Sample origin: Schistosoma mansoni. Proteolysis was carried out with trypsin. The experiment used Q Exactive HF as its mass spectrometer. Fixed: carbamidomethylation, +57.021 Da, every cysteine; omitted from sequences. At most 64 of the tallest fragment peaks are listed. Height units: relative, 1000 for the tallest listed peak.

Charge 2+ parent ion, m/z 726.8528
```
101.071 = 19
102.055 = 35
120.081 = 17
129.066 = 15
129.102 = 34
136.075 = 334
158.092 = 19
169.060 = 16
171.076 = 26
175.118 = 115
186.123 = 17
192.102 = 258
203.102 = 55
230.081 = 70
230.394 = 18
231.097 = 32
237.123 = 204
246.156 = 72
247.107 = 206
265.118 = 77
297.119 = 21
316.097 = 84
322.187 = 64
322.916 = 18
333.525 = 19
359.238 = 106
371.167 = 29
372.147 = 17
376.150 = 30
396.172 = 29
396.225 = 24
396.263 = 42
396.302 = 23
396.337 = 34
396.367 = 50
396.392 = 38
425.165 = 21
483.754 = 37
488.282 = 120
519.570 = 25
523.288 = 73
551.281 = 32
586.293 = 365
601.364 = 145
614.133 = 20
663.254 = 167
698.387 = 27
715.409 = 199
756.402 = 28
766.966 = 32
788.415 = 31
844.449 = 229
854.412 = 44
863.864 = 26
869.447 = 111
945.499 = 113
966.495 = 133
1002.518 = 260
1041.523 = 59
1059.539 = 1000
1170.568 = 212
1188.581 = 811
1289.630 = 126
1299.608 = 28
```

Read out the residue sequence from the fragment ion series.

Precursor: m/z 726.8528; charge: 2+; neutral mass: 1451.691 Da.

y series read C-terminus first; origin at water plus a proton (19.018):
y1 175.118: +156.100 = R
y2 246.156: +71.038 = A
y3 359.238: +113.082 = L/I
y4 488.282: +129.044 = E
y5 601.364: +113.082 = L/I
y6 715.409: +114.045 = N
y7 844.449: +129.040 = E
y8 945.499: +101.050 = T
y9 1002.518: +57.019 = G
y10 1059.539: +57.021 = G
y11 1188.581: +129.042 = E
y12 1289.630: +101.049 = T
The last y ion falls 163.07 short of MH+, which corresponds to Y

The peptide comes out as YTEGGTENLELAR, calculated mass 1451.689 Da. The masses do not tell L from I, so that choice is not read from the ladders.

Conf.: 0.99
Explained peaks: 175.12 [y1]; 246.16 [y2]; 359.24 [y3]; 488.28 [y4]; 601.36 [y5]; 715.41 [y6]; 844.45 [y7]; 945.50 [y8]; 1002.52 [y9]; 1059.54 [y10]; 1188.58 [y11]; 1289.63 [y12]; 265.12 [b2]; 158.09 [y1-NH3]; 698.39 [y6-NH3]; 1041.52 [y10-H2O]; 1170.57 [y11-H2O]; 247.11 [b2-H2O]; 376.15 [b3-H2O]; 237.12 [a2]; 203.10 [int(TE-CO)]; 231.10 [int(TE)]; 102.06 [immonium E]; 136.08 [immonium Y]